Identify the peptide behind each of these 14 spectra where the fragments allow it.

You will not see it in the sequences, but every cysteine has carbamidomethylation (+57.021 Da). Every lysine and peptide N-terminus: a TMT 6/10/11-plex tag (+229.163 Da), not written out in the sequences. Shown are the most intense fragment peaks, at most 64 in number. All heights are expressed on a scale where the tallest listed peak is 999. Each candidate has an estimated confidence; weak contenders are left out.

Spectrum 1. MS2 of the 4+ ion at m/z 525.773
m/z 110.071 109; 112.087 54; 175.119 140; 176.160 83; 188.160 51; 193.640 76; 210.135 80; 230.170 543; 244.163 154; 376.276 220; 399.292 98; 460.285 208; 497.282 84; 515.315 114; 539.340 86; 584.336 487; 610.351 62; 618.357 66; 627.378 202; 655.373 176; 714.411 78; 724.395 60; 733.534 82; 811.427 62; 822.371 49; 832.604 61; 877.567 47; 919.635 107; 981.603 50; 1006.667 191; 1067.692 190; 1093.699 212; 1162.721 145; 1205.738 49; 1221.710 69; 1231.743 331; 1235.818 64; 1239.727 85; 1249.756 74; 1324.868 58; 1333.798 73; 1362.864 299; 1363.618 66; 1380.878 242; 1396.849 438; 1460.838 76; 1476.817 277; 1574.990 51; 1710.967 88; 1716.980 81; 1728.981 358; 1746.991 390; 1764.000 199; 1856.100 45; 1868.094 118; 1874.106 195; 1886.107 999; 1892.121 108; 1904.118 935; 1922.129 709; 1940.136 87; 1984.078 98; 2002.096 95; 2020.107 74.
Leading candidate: RES[+79.9663]ASS[+79.9663]SSSVKK
Confidence: low, 45%
Runners-up: RES[+79.9663]AS[+79.9663]SSSSVKK (very low, 35%); RES[+79.9663]ASSS[+79.9663]SSVKK (very low, 10%)
Fragment assignments under the best match:
ion	m/z
immonium R-NH3	112.087
b1++	193.640
whole tag	230.170
y1	376.276
b2	515.315
b3-H3PO4	584.336
b4-H3PO4	655.373
y2	733.534
b5-H2O	822.371
y3	832.604
y4	919.635
y5	1006.667
y6	1093.699
y7-H3PO4	1162.721
y8-H3PO4	1249.756

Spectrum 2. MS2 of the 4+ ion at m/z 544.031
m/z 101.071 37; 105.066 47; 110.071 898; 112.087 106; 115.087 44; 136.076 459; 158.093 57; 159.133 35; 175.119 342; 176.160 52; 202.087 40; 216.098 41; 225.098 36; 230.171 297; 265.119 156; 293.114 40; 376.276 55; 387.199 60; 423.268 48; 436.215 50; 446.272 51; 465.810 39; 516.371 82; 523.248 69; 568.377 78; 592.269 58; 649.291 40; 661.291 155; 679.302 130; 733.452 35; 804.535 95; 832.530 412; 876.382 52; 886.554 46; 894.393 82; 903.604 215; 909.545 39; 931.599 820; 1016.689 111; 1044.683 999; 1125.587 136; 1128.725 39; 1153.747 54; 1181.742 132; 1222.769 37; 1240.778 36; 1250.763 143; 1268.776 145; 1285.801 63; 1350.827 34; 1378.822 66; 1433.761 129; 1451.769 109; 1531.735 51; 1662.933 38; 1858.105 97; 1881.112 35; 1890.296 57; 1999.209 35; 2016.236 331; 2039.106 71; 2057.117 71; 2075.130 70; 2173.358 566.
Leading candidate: SKSAVLHSQSS[+79.9663]SSSSR
Confidence: moderate, 80%
Runners-up: SKSAVLHSQS[+79.9663]SSSSSR (very low, 15%)
Fragment assignments under the best match:
ion	m/z
immonium Q	101.071
immonium H	110.071
immonium R-NH3	112.087
y1-NH3	158.093
y1	175.119
int. SQ	216.098
int. HS	225.098
whole tag	230.171
y4	436.215
y5	523.248
y6-H3PO4	592.269
y7-H3PO4	679.302
a4	804.535
b4	832.530
y9-H3PO4	894.393
a5	903.604
b5	931.599
a6	1016.689
b6	1044.683
a7	1153.747
b7	1181.742
a8	1240.778
b8-H2O	1250.763
b8	1268.776
b9-H2O	1378.822

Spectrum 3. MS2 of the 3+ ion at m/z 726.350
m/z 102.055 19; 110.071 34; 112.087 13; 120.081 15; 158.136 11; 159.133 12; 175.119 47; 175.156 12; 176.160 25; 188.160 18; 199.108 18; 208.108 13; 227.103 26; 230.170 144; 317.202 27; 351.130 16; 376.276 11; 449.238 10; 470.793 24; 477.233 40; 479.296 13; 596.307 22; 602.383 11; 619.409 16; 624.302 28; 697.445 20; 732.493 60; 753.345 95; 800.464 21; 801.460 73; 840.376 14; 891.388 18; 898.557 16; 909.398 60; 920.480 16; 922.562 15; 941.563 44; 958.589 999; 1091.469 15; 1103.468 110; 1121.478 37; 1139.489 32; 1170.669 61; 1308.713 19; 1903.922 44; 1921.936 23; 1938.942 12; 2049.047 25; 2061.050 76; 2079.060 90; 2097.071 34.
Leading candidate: SCFESS[+79.9663]PDPELKSR
Confidence: very high, 98%
Elemental formula: C84[13C]8H148N21[15N]2O33PS
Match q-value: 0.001
Order not fixed by the main ion series: P7-D8, P9-E10, K12-S13
Fragment assignments:
ion	m/z
immonium E	102.055
immonium R-NH3	112.087
immonium F	120.081
y1	175.119
int. PE-CO	199.108
int. PE	227.103
whole tag	230.170
b1	317.202
a2	449.238
y6-H2O++	470.793
b2	477.233
a3	596.307
y3-NH3	602.383
y3	619.409
b3	624.302
int. PELK	697.445
y4	732.493
b4	753.345
b5	840.376
b6-H3PO4	909.398
y6-NH3	941.563
y6	958.589
b8-H3PO4	1121.478
y8	1170.669

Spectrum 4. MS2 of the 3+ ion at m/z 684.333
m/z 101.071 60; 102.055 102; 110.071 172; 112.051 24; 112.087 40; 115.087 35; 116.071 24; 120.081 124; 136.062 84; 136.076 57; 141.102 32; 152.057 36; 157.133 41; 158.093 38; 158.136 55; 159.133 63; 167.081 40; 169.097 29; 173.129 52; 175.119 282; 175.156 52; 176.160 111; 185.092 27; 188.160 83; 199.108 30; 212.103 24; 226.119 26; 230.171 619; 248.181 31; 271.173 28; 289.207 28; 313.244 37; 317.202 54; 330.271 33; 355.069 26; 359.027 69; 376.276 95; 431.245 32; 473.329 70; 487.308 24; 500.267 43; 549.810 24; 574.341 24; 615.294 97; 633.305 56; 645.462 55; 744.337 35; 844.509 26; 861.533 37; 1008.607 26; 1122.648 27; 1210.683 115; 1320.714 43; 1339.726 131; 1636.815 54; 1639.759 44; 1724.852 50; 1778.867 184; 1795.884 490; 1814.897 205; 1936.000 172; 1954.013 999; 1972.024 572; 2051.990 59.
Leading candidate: SNSDES[+79.9663]NFSEKLR
Confidence: moderate, 80%
Runners-up: SNS[+79.9663]DESNFSEKLR (very low, 15%)
Fragment assignments under the best match:
ion	m/z
immonium E	102.055
immonium R-NH3	112.087
immonium F	120.081
y1-NH3	158.093
y1	175.119
whole tag	230.171
y2-NH3	271.173
a1	289.207
b1	317.202
b2	431.245
b3-H2O	500.267
b4-H2O	615.294
b4	633.305
y3	645.462
b5-H2O	744.337
y5-NH3	844.509
y5	861.533
y6	1008.607
y7	1122.648
y9-H3PO4	1320.714
y12-H3PO4	1636.815

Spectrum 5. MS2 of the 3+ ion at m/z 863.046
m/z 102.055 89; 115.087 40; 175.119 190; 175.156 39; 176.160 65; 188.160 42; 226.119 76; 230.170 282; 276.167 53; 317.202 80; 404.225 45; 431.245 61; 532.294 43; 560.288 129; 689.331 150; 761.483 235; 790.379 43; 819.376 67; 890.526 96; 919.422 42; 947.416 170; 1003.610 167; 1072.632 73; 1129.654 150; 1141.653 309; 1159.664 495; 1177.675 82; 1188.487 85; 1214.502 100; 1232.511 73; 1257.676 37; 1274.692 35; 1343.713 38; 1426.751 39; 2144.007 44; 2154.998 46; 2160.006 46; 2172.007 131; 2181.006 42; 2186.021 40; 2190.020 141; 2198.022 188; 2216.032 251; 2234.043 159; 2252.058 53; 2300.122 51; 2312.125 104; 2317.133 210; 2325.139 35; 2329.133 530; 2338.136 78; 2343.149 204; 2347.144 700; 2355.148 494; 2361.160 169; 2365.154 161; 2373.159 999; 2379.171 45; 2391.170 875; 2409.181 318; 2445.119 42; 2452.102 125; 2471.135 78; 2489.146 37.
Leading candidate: SNEEEETS[+79.9663]DSS[+79.9663]LEKQTR
Confidence: moderate, 65%
Runners-up: SNEEEET[+79.9663]SDSS[+79.9663]LEKQTR (very low, 30%)
Fragment assignments under the best match:
ion	m/z
immonium E	102.055
y1	175.119
whole tag	230.170
y2	276.167
b1	317.202
y3	404.225
b2	431.245
a3	532.294
b3	560.288
b4	689.331
y4	761.483
y5	890.526
a6	919.422
b6	947.416
y6	1003.610
y7-H3PO4	1072.632
y8-H3PO4	1159.664
b9-H3PO4	1232.511
y9-H3PO4	1274.692

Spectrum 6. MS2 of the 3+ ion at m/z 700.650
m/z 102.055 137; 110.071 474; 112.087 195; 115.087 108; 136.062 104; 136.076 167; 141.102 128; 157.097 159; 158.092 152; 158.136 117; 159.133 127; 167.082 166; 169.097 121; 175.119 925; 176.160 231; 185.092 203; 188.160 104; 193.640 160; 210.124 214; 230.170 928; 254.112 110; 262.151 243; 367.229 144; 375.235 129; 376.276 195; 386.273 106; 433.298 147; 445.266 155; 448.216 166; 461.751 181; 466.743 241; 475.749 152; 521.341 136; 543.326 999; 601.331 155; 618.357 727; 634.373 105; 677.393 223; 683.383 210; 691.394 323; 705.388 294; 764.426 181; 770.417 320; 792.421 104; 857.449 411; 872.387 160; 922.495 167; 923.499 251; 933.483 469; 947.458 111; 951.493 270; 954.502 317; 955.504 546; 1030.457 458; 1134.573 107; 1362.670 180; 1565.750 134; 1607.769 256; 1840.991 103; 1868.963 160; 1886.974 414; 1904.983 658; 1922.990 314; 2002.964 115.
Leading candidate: RYS[+79.9663]SSGTPSSAS[+79.9663]PALSR
Confidence: low, 50%
Runners-up: RYSSS[+79.9663]GTPSSAS[+79.9663]PALSR (very low, 25%); RYSS[+79.9663]SGTPSSAS[+79.9663]PALSR (very low, 10%); RYSSSGT[+79.9663]PSSAS[+79.9663]PALSR (very low, 5%)
Fragment assignments under the best match:
ion	m/z
immonium R-NH3	112.087
immonium Y	136.076
y1-NH3	158.092
y1	175.119
b1++	193.640
whole tag	230.170
y2	262.151
y3	375.235
b1	386.273
b7-H3PO4++	475.749
a2	521.341
y5	543.326
b3-H3PO4	618.357
y7-H3PO4	683.383
b4-H3PO4	705.388
y8-H3PO4	770.417
b5-H3PO4	792.421
y9-H3PO4	857.449
b5-H2O	872.387
y10-H3PO4	954.502
b7-H2O	1030.457
b9-H3PO4	1134.573

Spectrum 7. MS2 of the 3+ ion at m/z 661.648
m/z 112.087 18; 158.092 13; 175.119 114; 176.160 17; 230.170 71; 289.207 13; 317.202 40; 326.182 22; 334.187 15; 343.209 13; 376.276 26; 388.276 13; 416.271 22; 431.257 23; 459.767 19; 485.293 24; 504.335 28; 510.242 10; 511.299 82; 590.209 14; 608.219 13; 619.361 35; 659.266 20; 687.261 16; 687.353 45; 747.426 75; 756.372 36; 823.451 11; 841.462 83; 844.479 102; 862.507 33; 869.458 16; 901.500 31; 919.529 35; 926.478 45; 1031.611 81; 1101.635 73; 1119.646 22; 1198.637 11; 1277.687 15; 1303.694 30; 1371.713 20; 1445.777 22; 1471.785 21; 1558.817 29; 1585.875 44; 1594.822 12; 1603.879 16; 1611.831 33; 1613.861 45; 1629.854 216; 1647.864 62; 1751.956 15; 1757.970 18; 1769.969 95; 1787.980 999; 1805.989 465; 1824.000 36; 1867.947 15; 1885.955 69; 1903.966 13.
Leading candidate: SVS[+79.9663]SDS[+79.9663]LGPPRPAPAR
Confidence: moderate, 65%
Runners-up: SVSS[+79.9663]DS[+79.9663]LGPPRPAPAR (very low, 30%)
Fragment assignments under the best match:
ion	m/z
immonium R-NH3	112.087
y1-NH3	158.092
y1	175.119
whole tag	230.170
a1	289.207
b1	317.202
y3-NH3	326.182
y3	343.209
a2	388.276
b2	416.271
y8++	431.257
y9++	459.767
b3-H3PO4	485.293
y5	511.299
b5-H3PO4	687.353
y7-NH3	747.426
y8-NH3	844.479
y9-NH3	901.500
y10	1031.611

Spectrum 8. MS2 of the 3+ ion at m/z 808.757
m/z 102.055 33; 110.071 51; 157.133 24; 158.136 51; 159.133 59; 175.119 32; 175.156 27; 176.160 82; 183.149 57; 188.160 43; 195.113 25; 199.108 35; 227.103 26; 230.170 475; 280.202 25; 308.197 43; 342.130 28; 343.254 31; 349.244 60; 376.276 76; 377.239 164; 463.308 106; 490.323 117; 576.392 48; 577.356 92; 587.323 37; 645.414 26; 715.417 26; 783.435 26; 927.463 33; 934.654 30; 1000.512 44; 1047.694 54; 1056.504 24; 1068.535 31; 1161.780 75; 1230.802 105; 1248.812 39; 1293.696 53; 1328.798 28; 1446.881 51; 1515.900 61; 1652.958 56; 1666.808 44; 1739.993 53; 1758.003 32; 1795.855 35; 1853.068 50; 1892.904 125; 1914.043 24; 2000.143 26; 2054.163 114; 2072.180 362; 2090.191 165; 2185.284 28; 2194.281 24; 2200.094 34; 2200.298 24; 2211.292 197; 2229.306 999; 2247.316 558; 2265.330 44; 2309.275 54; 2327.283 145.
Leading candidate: FLSHS[+79.9663]T[+79.9663]DSLNKISK
Confidence: low, 45%
Runners-up: FLSHS[+79.9663]TDS[+79.9663]LNKISK (low, 40%); FLSHST[+79.9663]DS[+79.9663]LNKISK (very low, 10%)
Fragment assignments under the best match:
ion	m/z
immonium H	110.071
whole tag	230.170
a1	349.244
y1	376.276
b1	377.239
y2	463.308
b2	490.323
y3	576.392
b3	577.356
b5-H3PO4	783.435
y5	1047.694

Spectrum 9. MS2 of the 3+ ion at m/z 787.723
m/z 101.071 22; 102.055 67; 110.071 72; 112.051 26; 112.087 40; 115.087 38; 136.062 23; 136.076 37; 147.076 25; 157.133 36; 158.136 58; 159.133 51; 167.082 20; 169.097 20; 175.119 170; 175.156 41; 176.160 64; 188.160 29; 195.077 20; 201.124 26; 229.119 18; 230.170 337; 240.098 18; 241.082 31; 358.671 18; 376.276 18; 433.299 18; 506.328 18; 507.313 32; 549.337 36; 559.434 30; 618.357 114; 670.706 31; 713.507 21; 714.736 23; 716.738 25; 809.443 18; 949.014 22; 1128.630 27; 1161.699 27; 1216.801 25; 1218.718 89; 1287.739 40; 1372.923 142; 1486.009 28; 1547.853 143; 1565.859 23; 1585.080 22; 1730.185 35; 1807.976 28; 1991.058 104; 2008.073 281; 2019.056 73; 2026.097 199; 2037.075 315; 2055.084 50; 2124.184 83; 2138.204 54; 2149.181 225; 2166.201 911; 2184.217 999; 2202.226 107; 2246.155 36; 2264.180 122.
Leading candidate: YRS[+79.9663]PYS[+79.9663]GPKFNSAIR
Confidence: moderate, 80%
Runners-up: YRS[+79.9663]PY[+79.9663]SGPKFNSAIR (very low, 5%)
Fragment assignments under the best match:
ion	m/z
immonium R-NH3	112.087
immonium Y	136.076
y1	175.119
whole tag	230.170
b3++	358.671
b2	549.337
b3-H3PO4	618.357
y8	1161.699
y9	1218.718
y10-H3PO4	1287.739
y12-H3PO4	1547.853

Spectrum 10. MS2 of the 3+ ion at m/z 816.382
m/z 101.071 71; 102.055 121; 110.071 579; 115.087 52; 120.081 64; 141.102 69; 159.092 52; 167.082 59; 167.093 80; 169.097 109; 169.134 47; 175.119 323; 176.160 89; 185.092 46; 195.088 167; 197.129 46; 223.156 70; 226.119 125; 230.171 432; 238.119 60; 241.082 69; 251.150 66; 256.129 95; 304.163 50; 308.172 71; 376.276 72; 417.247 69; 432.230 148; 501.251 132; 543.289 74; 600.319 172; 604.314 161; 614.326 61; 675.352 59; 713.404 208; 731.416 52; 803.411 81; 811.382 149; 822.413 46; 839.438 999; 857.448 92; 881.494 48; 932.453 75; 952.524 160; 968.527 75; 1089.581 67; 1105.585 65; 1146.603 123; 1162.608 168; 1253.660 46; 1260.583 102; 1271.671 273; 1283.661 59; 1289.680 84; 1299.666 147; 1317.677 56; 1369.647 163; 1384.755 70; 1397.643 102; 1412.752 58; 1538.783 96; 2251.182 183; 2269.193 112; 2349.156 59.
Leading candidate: SDS[+79.9663]VLPASHGHLPQAGS[+79.9663]LER
Confidence: very high, 98%
Elemental formula: C95[13C]4H162N29[15N]O38P2
Order not fixed by the main ion series: S1-D2, S3-L5, P6-G10, L12-G16
Fragment assignments:
ion	m/z
immonium Q	101.071
immonium E	102.055
immonium H	110.071
int. PA-CO	141.102
int. HG-CO	167.093
int. PA	169.097
y1	175.119
int. HG	195.088
int. HL-CO	223.156
int. PQ	226.119
whole tag	230.171
int. PAS-H2O	238.119
int. HL	251.150
int. PAS	256.129
y2	304.163
int. GHL	308.172
y3	417.247
b2	432.230
b3-H3PO4	501.251
y5-H3PO4	543.289
b4-H3PO4	600.319
y6-H3PO4	614.326
b5-H3PO4	713.404
b5	811.382
y8-H3PO4	839.438
b7-H3PO4	881.494
b16++	932.453
y9-H3PO4	952.524
b8-H3PO4	968.527
y10-H3PO4	1089.581
b9-H3PO4	1105.585
y11-H3PO4	1146.603
b10-H3PO4	1162.608
b10	1260.583
y12-H3PO4	1283.661
b11-H3PO4	1299.666
a11	1369.647
b11	1397.643
b12-H3PO4	1412.752
y15-H3PO4	1538.783

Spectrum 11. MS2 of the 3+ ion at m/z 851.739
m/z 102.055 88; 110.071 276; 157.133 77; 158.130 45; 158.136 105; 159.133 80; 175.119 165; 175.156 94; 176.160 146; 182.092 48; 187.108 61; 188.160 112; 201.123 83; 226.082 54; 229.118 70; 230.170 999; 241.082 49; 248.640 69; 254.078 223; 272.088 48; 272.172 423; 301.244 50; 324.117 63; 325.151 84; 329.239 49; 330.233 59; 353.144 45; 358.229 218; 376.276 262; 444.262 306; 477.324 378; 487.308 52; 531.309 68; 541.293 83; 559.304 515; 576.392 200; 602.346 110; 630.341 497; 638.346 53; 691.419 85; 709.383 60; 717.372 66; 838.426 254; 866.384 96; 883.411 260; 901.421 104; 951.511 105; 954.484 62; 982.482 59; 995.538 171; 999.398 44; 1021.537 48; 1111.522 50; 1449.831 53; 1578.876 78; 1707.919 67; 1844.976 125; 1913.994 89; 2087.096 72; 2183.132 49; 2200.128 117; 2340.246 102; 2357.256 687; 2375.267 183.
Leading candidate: VDHGAEIITQS[+79.9663]PGRSSVAS[+79.9663]PR
Confidence: low, 55%
Runners-up: VDHGAEIITQS[+79.9663]PGRS[+79.9663]SVASPR (very low, 10%); VDHGAEIIT[+79.9663]QSPGRSSVAS[+79.9663]PR (very low, 10%); VDHGAEIITQS[+79.9663]PGRSS[+79.9663]VASPR (very low, 10%); anything else (very low, 15%)
Fragment assignments under the best match:
ion	m/z
immonium E	102.055
immonium H	110.071
y1	175.119
whole tag	230.170
y2	272.172
a1	301.244
b1	329.239
b2	444.262
b4	638.346
b5	709.383
b6	838.426
b7	951.511
y10-H3PO4	995.538

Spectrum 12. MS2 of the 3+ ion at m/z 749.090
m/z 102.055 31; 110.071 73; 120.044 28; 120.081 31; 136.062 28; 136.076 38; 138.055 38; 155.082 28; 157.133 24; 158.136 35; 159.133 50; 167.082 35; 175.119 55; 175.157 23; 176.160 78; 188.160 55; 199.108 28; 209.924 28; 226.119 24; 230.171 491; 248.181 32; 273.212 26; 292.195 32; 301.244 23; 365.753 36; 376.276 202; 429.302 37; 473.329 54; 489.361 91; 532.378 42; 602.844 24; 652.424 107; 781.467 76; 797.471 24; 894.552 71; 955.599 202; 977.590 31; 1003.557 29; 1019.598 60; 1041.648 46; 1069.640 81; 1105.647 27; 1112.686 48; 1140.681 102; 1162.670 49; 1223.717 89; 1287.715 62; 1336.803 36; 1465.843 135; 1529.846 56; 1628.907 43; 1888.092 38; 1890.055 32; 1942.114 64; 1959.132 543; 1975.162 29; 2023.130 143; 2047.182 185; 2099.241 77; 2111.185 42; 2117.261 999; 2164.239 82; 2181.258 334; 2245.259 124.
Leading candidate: GM[+15.9949]LKDNAM[+15.9949]LEYLK
Confidence: high, 90%
Elemental formula: C91[13C]12H172N19[15N]3O28S2
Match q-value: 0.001
Order not fixed by the main ion series: G1-D5, N6-A7
Fragment assignments:
ion	m/z
immonium E	102.055
immonium Y	136.076
whole tag	230.171
y1	376.276
y2	489.361
b7++	602.844
y3	652.424
y4	781.467
y5	894.552
b5-CH4SO	955.599
y6-CH4SO	977.590
b5	1019.598
b6-CH4SO	1069.640
b7-CH4SO	1140.681
y8-CH4SO	1162.670
b8-CH4SO	1287.715
b10-CH4SO	1529.846
parent	2245.259

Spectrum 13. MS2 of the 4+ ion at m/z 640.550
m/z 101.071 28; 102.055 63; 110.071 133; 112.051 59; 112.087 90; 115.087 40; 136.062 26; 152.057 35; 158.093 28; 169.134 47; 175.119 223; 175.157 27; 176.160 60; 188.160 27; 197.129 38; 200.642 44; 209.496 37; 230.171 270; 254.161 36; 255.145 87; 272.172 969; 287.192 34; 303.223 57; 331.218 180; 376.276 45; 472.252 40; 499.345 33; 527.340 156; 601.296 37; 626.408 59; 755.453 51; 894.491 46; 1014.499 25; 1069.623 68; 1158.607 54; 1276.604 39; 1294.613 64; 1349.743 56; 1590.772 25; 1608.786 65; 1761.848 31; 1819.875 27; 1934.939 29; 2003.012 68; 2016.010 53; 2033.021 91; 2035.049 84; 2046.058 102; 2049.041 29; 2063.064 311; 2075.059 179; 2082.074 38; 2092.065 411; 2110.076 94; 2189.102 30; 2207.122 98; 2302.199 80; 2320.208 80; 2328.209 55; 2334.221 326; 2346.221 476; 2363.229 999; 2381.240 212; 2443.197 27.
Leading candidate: TPVVESARPNS[+79.9663]TS[+79.9663]SREAEPR
Confidence: very low, 35%
Runners-up: TPVVESARPNS[+79.9663]TSS[+79.9663]REAEPR (very low, 35%); TPVVESARPNS[+79.9663]T[+79.9663]SSREAEPR (very low, 20%)
Fragment assignments under the best match:
ion	m/z
immonium E	102.055
immonium R-NH3	112.087
y1-NH3	158.093
y1	175.119
whole tag	230.171
y2-H2O	254.161
y2-NH3	255.145
y2	272.172
a1	303.223
b1	331.218
y4	472.252
a3	499.345
b3	527.340
y5	601.296
b4	626.408
b5	755.453
y9-H3PO4	1014.499
b8	1069.623
b11-H3PO4	1349.743

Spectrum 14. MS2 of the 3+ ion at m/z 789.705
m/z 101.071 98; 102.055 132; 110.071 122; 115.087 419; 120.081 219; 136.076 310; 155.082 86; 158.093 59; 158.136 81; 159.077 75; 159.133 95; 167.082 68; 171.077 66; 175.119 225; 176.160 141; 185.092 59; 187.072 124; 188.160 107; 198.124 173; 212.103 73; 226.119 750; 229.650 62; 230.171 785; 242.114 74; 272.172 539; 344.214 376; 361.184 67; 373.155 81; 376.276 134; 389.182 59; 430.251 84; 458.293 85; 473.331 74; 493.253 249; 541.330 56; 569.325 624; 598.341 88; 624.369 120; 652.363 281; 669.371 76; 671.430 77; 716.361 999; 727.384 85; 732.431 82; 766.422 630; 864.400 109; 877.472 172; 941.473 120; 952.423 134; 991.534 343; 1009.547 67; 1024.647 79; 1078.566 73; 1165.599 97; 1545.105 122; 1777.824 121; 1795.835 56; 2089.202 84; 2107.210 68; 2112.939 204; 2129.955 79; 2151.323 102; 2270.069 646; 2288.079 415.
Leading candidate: NPQM[+15.9949]PQYSSPQPGSALS[+79.9663]PR
Confidence: high, 90%
Runners-up: NPQM[+15.9949]PQYSSPQPGS[+79.9663]ALSPR (very low, 5%)
Elemental formula: C95[13C]4H157N27[15N]O35PS
Order not fixed by the main ion series: P2-Q3, P5-Q6, Y7-Q11, P12-S17
Fragment assignments under the best match:
ion	m/z
immonium Q	101.071
immonium Y	136.076
y1-NH3	158.093
y1	175.119
whole tag	230.171
int. PGS	242.114
y2	272.172
b1	344.214
int. PQM[+15.9949]	373.155
int. PQY	389.182
a3	541.330
b3	569.325
b4-CH4SO	652.363
y7-H3PO4	669.371
b4	716.361
y8-H3PO4	766.422
y8	864.400
b6-CH4SO	877.472
b6	941.473
y10-H3PO4	991.534
y11-H3PO4	1078.566
y12-H3PO4	1165.599

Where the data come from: Species: Homo sapiens. The protein sample was treated with trypsin for digestion. Acquisition was done on Q Exactive HF-X. Fragment m/z values are singly charged equivalents where a charge could be assigned, and as recorded otherwise.